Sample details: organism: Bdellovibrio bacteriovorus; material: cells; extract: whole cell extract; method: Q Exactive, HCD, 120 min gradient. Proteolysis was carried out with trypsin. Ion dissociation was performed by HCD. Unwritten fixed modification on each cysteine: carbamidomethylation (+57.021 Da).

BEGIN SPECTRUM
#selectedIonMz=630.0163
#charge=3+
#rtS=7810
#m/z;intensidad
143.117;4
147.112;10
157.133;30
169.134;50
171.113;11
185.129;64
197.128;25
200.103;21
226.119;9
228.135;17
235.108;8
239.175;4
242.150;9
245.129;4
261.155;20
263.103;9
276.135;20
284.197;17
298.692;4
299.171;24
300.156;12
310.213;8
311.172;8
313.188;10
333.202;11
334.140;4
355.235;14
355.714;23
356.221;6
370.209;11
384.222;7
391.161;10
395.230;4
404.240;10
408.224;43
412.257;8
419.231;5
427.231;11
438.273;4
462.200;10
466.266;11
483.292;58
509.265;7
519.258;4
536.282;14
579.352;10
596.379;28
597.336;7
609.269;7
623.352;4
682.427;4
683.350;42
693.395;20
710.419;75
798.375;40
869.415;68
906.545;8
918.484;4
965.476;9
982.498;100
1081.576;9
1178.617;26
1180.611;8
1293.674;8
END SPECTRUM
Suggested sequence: IAVAQINPVLADFQFNK, probability 99%
Mods: none | Chemical formula: C88H138N22O24 | Theoretical neutral mass: 1887.0254 Da | Matched intensity: 88% | Bonds covered: 15 of 16 | Protein match: Glutamine-dependent NAD(+) synthetase (nadE, A0A1Z3N3V3) | Location: 3-19 | Measured neutral mass: 1887.027 Da
Assignments: [(147.11, "y1"), (261.16, "y2"), (408.22, "y3"), (536.28, "y4"), (683.35, "y5"), (798.38, "y6"), (869.42, "y7"), (982.50, "y8"), (1081.58, "y9"), (1178.62, "y10"), (185.13, "b2"), (284.20, "b3"), (355.24, "b4"), (483.29, "b5"), (596.38, "b6"), (710.42, "b7"), (906.55, "b9"), (519.26, "y4-NH3"), (965.48, "y8-NH3"), (466.27, "b5-NH3"), (579.35, "b6-NH3"), (693.40, "b7-NH3"), (157.13, "a2"), (682.43, "a7"), (143.12, "int. AV-CO"), (169.13, "int. PV-CO"), (171.11, "int. AV"), (197.13, "int. PV"), (200.10, "int. AQ"), (228.14, "int. IN"), (235.11, "int. DF-CO"), (242.15, "int. QI"), (263.10, "int. DF"), (276.14, "int. FQ"), (299.17, "int. VAQ"), (300.16, "int. LAD"), (310.21, "int. PVL"), (311.17, "int. NPV"), (313.19, "int. AQI"), (334.14, "int. ADF"), (370.21, "int. AVAQ"), (391.16, "int. DFQ"), (412.26, "int. VAQI"), (427.23, "int. AQIN"), (462.20, "int. ADFQ")]